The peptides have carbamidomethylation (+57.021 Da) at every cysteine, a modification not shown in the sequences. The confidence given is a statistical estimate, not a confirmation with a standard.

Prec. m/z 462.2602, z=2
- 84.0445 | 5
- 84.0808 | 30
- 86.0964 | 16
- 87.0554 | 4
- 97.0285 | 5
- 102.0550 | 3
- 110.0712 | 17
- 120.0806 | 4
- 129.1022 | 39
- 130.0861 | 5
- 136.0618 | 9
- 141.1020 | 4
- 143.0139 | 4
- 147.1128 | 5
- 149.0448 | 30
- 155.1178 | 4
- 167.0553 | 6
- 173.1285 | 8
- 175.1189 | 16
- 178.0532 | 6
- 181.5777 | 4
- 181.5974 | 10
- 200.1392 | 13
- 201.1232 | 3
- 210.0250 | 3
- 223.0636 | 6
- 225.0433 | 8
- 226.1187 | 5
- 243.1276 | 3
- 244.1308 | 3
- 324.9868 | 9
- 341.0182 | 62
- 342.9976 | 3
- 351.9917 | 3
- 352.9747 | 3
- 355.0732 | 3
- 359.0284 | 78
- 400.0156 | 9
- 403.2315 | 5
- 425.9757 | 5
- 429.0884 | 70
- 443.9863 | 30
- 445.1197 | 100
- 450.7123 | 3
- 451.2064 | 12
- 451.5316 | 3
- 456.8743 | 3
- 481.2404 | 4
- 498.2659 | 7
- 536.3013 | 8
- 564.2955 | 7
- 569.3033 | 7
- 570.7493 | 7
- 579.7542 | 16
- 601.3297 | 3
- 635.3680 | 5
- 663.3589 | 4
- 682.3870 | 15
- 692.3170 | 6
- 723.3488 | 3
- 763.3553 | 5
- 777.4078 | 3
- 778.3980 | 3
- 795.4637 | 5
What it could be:
1) RMYIVNK	probable, 90%
PTMs: none
Precursor mass error: -0.0 ppm
Intensity explained: 18%
Cleavages seen: 4 of 6
Protein: Microfibrillar-associated protein 5 (MFAP5, Q13361)
Residues: 115-121
Neutral mass: 922.506 Da
Stretches of unproven order: R1-Y3
Assignments:
84.0808 → K-NH3 immonium
86.0964 → L/I immonium
87.0554 → N immonium
129.1022 → y1-H2O
130.0861 → y1-NH3
147.1128 → y1
244.1308 → y2-NH3
451.2064 → b3
536.3013 → a4
564.2955 → b4
635.3680 → a5
663.3589 → b5
777.4078 → b6

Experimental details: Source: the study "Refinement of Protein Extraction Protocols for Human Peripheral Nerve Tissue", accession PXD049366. The sample originates from Homo sapiens. Recorded for this sample: material: sural nerve tissue, fresh frozen; extract: RIPA buffer then 8 M urea, Bullet Blender; dose: 600 µg tissue. Digestion was done with trypsin. The instrument was Orbitrap Eclipse, and the fragmentation method was HCD.